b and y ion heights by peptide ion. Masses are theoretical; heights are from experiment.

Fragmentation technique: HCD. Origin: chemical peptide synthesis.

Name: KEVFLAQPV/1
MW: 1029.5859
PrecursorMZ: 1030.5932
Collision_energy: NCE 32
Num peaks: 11
118.086 5 y1
215.139 19 y2
258.145 16 b2
343.198 2 y3
357.213 26 b3
504.282 27 b4
617.366 58 b5
674.387 2 y6
688.403 73 b6
816.461 100 b7
913.514 3 b8

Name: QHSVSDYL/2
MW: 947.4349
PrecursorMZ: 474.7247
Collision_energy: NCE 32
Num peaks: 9
132.102 100 y1
266.125 32 b2
295.165 22 y2
327.646 3 b6(2+)
353.157 17 b3
452.225 8 b4
539.257 5 b5
654.284 42 b6
817.348 20 b7

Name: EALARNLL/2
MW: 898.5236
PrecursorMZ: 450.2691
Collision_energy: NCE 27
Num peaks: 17
132.102 49 y1
201.087 30 b2
245.186 9 y2
293.687 1 y5(2+)
314.171 3 b3
328.180 2 b6(2+)
350.229 19 y6(2+)
359.229 1 y3
384.722 3 b7(2+)
385.748 1 y7(2+)
515.330 35 y4
541.309 2 b5
586.367 100 y5
655.352 14 b6
699.451 82 y6
768.436 15 b7
770.488 11 y7

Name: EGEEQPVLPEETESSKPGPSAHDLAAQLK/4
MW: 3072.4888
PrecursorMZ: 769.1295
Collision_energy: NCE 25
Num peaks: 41
147.113 1 y1
187.071 3 b2
260.197 1 y2
316.114 7 b3
445.157 5 b4
448.253 1 y8(2+)
459.293 1 y4
478.268 1 y14(3+)
530.330 1 y5
536.290 1 y16(3+)
573.215 14 b5
575.814 1 y11(2+)
579.304 1 y17(3+)
604.325 1 y12(2+)
612.987 1 y18(3+)
643.414 1 y6
652.852 7 y13(2+)
656.001 1 y19(3+)
670.268 1 b6
699.015 1 y20(3+)
716.899 1 y14(2+)
731.366 47 y21(3+)
758.441 1 y7
760.415 4 y15(2+)
769.061 27 y22(3+)
802.083 2 y23(3+)
803.931 3 y16(2+)
834.434 100 y24(3+)
868.452 2 y17(2+)
877.120 3 y25(3+)
882.420 5 b8
895.500 1 y8
918.976 3 y18(2+)
920.135 1 y26(3+)
983.497 3 y19(2+)
1048.019 1 y20(2+)
1096.545 26 y21(2+)
1153.087 3 y22(2+)
1202.621 1 y23(2+)
1251.148 1 y24(2+)
1304.696 1 y13

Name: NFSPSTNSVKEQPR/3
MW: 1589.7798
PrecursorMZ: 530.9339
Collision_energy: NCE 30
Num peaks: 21
175.119 1 y1
262.119 25 b2
272.172 5 y2
329.188 1 y5(2+)
349.151 9 b3
378.722 1 y6(2+)
400.230 5 y3
422.238 1 y7(2+)
479.259 4 y8(2+)
529.273 9 y4
529.783 11 y9(2+)
573.299 17 y10(2+)
621.826 98 y11(2+)
657.368 14 y5
665.341 100 y12(2+)
738.876 4 y13(2+)
756.436 5 y6
843.468 8 y7
957.511 7 y8
1058.559 5 y9
1145.591 5 y10

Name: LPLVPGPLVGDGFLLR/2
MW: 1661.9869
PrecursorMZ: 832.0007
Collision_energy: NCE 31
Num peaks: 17
175.119 3 y1
211.144 25 b2
324.228 34 b3
423.297 26 b4
543.819 7 y10(2+)
605.377 10 y5
620.856 47 y12(2+)
670.390 7 y13(2+)
720.404 1 y6
775.459 2 y15(2+)
777.425 9 y7
876.494 5 y8
1086.631 5 y10
1143.652 6 y11
1240.705 100 y12
1339.773 3 y13
1452.857 2 y14

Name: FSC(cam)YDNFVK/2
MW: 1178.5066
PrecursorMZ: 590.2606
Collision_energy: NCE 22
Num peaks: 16
147.113 21 y1
235.108 61 b2
246.181 9 y2
393.250 5 y3
395.138 14 b3
473.210 100 y7(2+)
507.293 12 y4
516.726 34 y8(2+)
558.202 2 b4
622.320 23 y5
673.229 4 b5
785.383 45 y6
787.272 1 b6
934.340 2 b7
945.413 64 y7
1032.446 33 y8

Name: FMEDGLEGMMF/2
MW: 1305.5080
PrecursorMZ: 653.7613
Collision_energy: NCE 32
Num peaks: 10
166.086 100 y1
279.116 12 b2
297.127 65 y2
408.159 6 b3
523.186 9 b4
580.207 7 b5
693.291 8 b6
822.334 6 b7
879.355 30 b8
1010.396 8 b9